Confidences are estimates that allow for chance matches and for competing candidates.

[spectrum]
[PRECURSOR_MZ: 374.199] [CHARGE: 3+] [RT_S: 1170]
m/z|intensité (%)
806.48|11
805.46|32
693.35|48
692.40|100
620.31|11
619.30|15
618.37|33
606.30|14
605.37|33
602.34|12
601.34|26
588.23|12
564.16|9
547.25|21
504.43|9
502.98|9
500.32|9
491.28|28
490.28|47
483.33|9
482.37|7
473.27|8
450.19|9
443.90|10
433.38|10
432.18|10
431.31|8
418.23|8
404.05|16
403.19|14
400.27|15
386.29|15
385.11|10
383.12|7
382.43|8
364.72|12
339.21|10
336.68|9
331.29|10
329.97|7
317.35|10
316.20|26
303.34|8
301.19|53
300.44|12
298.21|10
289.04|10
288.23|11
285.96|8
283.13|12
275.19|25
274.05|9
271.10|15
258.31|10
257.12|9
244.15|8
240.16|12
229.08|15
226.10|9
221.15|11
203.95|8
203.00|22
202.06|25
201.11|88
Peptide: LSDLSNSEKK
P(correct): 99%
Modifications: none | Calculated monoisotopic mass: 1119.5772 Da | Share of listed intensity explained: 41% | Bond coverage: 7 of 9 | Observed mass: 1119.575 Da | Order taken from the database: S7-E8
Assigned peaks: b2 (201.11); y2 (275.19); y5^2 (303.34); b3 (316.20); y3-H2O (386.29); y7^2 (403.19); y4-H2O (473.27); y4 (491.28); y9^2 (504.43); y5 (605.37); y5+i (606.30); y6 (692.40); y6+i (693.35); y7 (805.46); y7+i (806.48)

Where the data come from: The sample is from Arabidopsis thaliana. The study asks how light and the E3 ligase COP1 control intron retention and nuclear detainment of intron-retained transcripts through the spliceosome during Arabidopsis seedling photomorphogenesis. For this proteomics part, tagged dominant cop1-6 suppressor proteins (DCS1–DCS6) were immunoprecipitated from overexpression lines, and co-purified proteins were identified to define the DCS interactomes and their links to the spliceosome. The sample: genotype: DCS5 overexpression (YFP tag); treatment: immunoprecipitation bait DCS5 (YFP tag). Digestion was done with trypsin. These are HCD spectra acquired on Orbitrap Fusion. Expect fragment mass errors of up to 0.5 m/z.